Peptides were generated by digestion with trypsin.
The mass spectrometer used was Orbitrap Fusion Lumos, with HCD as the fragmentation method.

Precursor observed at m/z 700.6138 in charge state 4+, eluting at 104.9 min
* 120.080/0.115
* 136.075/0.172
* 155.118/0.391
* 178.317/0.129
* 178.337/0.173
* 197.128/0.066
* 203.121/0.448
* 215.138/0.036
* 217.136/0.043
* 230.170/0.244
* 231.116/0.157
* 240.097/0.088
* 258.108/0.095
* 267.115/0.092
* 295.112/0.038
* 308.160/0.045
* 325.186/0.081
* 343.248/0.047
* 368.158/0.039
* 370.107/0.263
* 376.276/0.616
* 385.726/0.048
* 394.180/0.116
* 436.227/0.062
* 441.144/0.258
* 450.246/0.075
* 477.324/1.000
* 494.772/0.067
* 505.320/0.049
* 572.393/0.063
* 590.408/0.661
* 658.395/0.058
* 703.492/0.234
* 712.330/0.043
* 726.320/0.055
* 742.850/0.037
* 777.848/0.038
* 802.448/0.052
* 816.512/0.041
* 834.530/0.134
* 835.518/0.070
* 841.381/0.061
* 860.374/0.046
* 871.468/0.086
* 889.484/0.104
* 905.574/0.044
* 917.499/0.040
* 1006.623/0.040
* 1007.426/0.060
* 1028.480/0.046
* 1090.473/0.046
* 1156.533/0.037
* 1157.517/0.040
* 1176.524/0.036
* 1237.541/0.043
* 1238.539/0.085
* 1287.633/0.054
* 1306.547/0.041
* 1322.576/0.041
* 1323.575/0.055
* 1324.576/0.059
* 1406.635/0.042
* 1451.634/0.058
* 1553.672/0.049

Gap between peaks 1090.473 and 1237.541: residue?
That is a gap of 147.068, so it matches phenylalanine (F) (residue mass 147.068).

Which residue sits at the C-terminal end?
K (lysine).

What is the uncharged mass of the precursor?
2798.426 Da, calculated as (m/z − 1.00728) × 4.

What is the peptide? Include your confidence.
VMYMGEEHLFSVEQITAMLLTK[TMT6plex]
Probability: 99%
Competing matches: nothing close

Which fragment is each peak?
imm F at 120.080, imm Y at 136.075, internal IT-H2O at 197.128, a2 at 203.121, internal IT at 215.138, whole tag at 230.170, b2 at 231.116, internal EQ-H2O at 240.097, internal EQ at 258.108, internal MY-CO at 267.115, internal MY at 295.112, y4-H2O++ at 343.248, y1 at 376.276, b3 at 394.180, y2 at 477.324, y3-H2O at 572.393, y3 at 590.408, y4 at 703.492, b12++ at 712.330, y5 at 834.530, y6 at 905.574, y7 at 1006.623, b9 at 1090.473, b10 at 1237.541, b11 at 1324.576

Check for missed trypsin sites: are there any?
Zero.